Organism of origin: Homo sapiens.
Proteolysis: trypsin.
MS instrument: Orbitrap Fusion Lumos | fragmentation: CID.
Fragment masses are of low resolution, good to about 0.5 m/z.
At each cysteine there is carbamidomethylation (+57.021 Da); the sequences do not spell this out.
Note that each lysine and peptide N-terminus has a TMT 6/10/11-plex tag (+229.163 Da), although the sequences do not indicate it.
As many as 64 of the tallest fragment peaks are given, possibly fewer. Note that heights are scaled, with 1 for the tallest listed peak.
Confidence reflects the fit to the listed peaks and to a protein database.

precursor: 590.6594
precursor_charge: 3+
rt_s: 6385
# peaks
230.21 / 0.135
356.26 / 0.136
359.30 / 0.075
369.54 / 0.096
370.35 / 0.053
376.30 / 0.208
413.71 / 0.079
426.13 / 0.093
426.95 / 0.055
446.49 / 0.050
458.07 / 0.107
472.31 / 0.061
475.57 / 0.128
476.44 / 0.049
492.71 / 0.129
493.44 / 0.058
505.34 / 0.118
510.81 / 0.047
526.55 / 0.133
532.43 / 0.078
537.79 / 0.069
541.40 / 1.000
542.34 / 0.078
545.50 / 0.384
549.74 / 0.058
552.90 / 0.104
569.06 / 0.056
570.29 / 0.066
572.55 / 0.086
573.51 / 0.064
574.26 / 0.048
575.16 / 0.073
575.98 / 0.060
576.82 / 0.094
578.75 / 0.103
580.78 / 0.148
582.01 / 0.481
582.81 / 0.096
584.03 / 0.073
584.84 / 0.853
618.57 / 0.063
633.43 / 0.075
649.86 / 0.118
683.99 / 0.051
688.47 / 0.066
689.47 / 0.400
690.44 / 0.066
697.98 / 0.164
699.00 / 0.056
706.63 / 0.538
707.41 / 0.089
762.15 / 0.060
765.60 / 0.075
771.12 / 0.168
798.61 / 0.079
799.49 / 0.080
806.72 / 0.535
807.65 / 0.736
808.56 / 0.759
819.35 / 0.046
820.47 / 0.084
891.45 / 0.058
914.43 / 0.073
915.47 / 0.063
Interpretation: ELISNASDALEK + a sodium ion in place of a proton (+21.982 Da) (site open) (0.90)
Peak labels:
ion	m/z
y1	376.30
b2	472.31
y7++	492.71
y2	505.34
b8++	541.40
b9++	576.82
p-H2O+++	584.84
y3	618.57
b10++	633.43
y10++	649.86
y4	689.47
y4 13C	690.44
y11++	706.63